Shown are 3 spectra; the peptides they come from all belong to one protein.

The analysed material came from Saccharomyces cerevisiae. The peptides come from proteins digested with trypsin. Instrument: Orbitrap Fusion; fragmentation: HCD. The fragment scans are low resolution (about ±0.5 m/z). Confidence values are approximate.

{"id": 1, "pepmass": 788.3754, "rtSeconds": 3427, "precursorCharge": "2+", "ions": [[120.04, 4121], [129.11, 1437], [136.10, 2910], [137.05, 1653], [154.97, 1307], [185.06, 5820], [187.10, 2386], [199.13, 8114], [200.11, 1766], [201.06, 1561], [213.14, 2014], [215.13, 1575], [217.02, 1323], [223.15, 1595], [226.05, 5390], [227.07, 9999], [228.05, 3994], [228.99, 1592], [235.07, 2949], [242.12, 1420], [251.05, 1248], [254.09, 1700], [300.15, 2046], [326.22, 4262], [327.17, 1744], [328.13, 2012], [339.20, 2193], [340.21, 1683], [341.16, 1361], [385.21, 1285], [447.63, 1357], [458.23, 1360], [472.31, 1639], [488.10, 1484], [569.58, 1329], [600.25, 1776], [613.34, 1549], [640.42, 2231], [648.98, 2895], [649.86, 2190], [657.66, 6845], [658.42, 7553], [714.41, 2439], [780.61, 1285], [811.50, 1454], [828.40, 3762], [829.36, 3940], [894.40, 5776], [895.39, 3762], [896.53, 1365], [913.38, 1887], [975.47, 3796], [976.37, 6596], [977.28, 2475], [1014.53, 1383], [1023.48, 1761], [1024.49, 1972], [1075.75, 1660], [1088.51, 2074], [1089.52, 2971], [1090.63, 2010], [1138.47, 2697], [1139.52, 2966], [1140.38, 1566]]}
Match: DFPQLFNGGQATDR[Label:13C(6)15N(4)]
Certainty: 0.99
Marked peaks: 120.04 imm. F | 185.06 y1 | 235.07 a2 | 300.15 y2 | 472.31 y4 | 488.10 b4 | 600.25 y5 | 657.66 y12++ or y6 | 714.41 y7 | 828.40 y8 | 975.47 y9 | 976.37 b9 | 977.28 b9 iso1 | 1088.51 y10

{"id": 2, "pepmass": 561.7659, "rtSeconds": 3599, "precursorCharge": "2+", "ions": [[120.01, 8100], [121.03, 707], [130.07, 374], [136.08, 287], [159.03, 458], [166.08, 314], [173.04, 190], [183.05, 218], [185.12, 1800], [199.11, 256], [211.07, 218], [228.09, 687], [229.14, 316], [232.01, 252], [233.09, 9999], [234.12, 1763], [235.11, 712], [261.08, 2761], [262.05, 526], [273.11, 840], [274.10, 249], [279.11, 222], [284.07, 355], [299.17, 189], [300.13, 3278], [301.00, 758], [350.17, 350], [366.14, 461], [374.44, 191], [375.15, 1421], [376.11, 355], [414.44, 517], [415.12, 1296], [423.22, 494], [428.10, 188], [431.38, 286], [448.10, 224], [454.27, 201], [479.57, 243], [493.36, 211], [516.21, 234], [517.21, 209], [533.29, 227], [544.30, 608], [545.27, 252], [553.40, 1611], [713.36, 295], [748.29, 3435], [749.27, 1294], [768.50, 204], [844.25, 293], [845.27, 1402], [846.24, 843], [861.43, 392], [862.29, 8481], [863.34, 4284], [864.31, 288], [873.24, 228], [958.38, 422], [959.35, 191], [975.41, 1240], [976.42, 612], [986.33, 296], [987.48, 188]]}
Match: FLNWFDDR[Label:13C(6)15N(4)]
Certainty: 0.99
Marked peaks: 159.03 imm. W | 185.12 y1 | 233.09 a2 | 261.08 b2 | 273.11 y4-H2O++ or y4-NH3++ | 300.13 y2 | 375.15 b3 | 376.11 b3 iso1 | 415.12 y3 | 533.29 a4 | 748.29 y5 | 749.27 y5 iso1 | 844.25 y6-H2O | 845.27 y6-NH3 | 846.24 y6-NH3 iso1 | 862.29 y6 | 863.34 y6 iso1 | 958.38 y7-NH3 | 959.35 y7-NH3 iso1 | 975.41 y7 | 976.42 y7 iso1

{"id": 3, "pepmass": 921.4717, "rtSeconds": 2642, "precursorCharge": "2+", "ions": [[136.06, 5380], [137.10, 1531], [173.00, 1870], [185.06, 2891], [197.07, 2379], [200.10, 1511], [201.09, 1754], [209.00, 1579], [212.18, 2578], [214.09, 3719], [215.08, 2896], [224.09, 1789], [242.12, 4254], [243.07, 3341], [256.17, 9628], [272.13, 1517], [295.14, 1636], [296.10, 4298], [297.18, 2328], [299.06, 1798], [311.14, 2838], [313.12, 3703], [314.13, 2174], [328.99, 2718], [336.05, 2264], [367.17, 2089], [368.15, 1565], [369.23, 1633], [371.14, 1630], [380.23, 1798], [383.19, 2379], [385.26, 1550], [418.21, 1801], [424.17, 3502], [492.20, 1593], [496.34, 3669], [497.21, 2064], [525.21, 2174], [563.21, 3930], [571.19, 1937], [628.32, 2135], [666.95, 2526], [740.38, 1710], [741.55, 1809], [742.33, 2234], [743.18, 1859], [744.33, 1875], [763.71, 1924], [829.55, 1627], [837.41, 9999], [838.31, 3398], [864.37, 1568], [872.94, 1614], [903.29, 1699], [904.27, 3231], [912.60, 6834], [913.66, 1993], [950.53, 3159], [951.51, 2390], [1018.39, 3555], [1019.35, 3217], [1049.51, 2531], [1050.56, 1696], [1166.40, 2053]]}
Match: TAYSSPSVVLPSQTPDGK[Label:13C(6)15N(2)]
Certainty: 0.99
Marked peaks: 136.06 imm. Y | 173.00 b2 | 212.18 y2 | 336.05 b3 | 424.17 y4 | 492.20 b5-H2O | 525.21 y5 | 666.95 y13++ | 740.38 y7 | 837.41 y8 | 838.31 y8 iso1 | 912.60 p-H2O++ | 950.53 y9 | 951.51 y9 iso1 | 1049.51 y10 | 1050.56 y10 iso1

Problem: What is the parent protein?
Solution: Dolichyl-diphosphooligosaccharide--protein glycosyltransferase subunit STT3 (STT3, P39007).

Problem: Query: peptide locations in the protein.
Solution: FLNWFDDR (66-73), TAYSSPSVVLPSQTPDGK (472-489), DFPQLFNGGQATDR (636-649).

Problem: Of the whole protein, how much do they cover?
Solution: They cover 40 of 718 residues (6%).